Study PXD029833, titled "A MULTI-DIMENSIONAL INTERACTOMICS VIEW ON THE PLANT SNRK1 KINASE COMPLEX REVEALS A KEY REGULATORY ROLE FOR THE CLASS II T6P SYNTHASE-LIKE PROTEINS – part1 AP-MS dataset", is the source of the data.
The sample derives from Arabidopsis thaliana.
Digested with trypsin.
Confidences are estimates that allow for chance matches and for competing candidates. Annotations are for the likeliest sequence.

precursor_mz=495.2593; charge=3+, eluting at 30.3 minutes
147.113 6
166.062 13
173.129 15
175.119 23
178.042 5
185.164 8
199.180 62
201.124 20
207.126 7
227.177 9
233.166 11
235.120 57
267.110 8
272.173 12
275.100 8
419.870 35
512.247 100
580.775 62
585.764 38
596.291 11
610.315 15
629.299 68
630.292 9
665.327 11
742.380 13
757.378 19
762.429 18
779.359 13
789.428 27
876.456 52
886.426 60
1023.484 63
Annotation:
m/z 175.12: y1
m/z 199.18: a2
m/z 207.13: int. PH-CO
m/z 227.18: b2
m/z 235.12: int. PH
m/z 267.11: int. HE
m/z 419.87: y9+++
m/z 512.25: y7++
m/z 580.78: y8++
m/z 610.32: y4
m/z 629.30: y9++
m/z 757.38: y5
m/z 886.43: y6
m/z 1023.48: y7
Suggested sequence: LLPHHEFFC(+57.02)KR 99%
PTMs: carbamidomethylation on C9 | Monoisotopic mass: 1482.7554 Da | Bond coverage: 7 of 10 | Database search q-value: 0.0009 | Measured neutral mass: 1482.756 Da